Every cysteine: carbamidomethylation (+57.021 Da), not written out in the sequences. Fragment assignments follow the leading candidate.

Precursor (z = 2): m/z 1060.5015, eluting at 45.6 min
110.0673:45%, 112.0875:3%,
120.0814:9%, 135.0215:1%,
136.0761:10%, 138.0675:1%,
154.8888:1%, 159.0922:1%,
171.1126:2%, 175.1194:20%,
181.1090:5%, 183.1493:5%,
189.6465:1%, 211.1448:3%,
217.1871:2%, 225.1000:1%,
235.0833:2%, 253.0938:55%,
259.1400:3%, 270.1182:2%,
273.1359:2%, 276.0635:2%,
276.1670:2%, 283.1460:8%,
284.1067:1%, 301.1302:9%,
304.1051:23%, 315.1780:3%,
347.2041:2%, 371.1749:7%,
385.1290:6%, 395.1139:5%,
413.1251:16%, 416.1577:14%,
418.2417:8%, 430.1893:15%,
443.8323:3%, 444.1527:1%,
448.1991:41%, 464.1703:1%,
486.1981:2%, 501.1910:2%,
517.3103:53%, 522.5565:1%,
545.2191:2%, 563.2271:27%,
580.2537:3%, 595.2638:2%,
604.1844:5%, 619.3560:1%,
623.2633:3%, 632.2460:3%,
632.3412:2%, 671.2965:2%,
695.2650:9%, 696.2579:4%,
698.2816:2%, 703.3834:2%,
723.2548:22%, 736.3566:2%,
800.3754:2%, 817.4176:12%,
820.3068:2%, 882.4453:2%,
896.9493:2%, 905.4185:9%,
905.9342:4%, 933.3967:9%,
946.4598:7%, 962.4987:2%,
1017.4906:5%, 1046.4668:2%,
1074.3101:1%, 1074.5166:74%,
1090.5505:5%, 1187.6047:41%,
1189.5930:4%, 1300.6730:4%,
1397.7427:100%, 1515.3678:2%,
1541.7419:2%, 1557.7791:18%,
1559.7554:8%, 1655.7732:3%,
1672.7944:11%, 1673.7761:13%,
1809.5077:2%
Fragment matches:
175.1194	y1 +R
276.1670	y2 +T
347.2041	y3 +A
418.2417	y4 +A
517.3103	y5 +V
632.3412	y6 +D
703.3834	y7 +A
817.4176	y8 +N
946.4598	y9 +E
1017.4906	y10 +A
1074.5166	y11 +G
1187.6047	y12 +L
1300.6730	y13 +I
1397.7427	y14 +P
1557.7791	y15 +C
1672.7944	y16 +D
905.4185	y17^2 +H
448.1991	b3 +FYH
563.2271	b4 +D
723.2548	b5 +C
820.3068	b6 +P
933.3967	b7 +I
1046.4668	b8 +L
259.1400	y2-NH3
1655.7732	y16-NH3
430.1893	b3-H2O
545.2191	b4-H2O
283.1460	a2
695.2650	a5
171.1126	int(LG)
183.1493	int(PI-CO)
211.1448	int(PI)
225.1000	int(HD-CO)
253.0938	int(HD)
273.1359	int(YH-CO)
276.0635	int(DC)
301.1302	int(YH)
371.1749	int(CPI)
413.1251	int(HDC)
416.1577	int(YHD)
112.0875	R-NH3 immonium
120.0814	F immonium
136.0761	Y immonium
Proposed sequence: FYHDCPILGAENADVAATR
Match confidence: 99%
Elemental formula: C92H138N26O30S; Calculated monoisotopic mass: 2118.9793 Da; Bond coverage: 17 of 18

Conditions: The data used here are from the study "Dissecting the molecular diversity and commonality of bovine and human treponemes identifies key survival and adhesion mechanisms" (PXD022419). The sample: material: cell pellet. The protein sample was treated with trypsin for digestion. MS/MS acquired on Q Exactive.